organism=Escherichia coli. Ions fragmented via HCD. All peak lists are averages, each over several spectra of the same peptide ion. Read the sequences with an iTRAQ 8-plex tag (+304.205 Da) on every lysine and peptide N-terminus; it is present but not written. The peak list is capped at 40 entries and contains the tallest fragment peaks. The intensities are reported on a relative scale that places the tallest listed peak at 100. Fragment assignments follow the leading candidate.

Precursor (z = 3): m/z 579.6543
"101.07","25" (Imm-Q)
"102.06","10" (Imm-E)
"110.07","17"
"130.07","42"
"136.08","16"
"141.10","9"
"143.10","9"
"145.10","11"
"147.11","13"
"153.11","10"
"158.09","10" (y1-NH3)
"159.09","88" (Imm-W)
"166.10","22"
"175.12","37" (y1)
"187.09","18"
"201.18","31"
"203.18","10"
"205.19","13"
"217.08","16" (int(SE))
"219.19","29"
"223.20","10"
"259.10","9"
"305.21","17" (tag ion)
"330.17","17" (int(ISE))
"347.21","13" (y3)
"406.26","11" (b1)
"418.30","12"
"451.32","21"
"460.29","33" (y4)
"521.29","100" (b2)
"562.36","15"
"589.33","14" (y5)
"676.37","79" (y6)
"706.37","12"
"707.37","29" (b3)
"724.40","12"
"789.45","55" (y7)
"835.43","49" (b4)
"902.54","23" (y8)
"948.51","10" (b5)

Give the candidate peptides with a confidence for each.
TDWQIISEIATR
Estimated confidence: 99%

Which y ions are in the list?
y1, y3, y4, y5, y6, y7 and y8.

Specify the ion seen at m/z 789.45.
For m/z 789.45, the assignment is y7: the last 7 residues (ISEIATR), charge 1+.

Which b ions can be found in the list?
b1, b2, b3, b4 and b5.